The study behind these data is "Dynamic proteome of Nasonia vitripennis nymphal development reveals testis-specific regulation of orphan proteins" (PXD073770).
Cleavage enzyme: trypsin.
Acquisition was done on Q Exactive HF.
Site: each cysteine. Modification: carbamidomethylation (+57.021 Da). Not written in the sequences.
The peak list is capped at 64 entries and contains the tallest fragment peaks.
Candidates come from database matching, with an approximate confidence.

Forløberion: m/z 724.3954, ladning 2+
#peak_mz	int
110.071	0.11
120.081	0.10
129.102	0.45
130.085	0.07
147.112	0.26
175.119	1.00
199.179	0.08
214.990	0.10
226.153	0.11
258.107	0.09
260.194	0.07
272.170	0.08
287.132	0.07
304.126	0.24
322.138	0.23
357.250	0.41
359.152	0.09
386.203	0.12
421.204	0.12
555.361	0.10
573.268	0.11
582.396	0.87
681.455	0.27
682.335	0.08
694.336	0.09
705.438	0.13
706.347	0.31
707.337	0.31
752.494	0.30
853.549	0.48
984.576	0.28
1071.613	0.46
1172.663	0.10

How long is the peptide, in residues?
Peptide length = 14 residues.

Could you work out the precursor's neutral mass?
1446.776 Da [(m/z − 1.00728) × 2].

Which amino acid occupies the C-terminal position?
Lysine (K).

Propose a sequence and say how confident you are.
SSTTSMTAVPKPLK
Probability correct: 99%

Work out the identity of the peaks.
582.396 y5 | 853.549 y8 | 1071.613 y10 | 129.102 y1-18 | 357.250 y3 | 752.494 y7 | 984.576 y9 | 681.455 y6 | 147.112 y1 | 226.153 int PK | 1172.663 y11 | 359.152 b4-18 | 258.107 b3-18 | 130.085 y1-17 | 260.194 y2

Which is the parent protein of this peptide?
26S proteasome non-ATPase regulatory subunit 2 (A0A7M7G7S1), residues 55 to 68.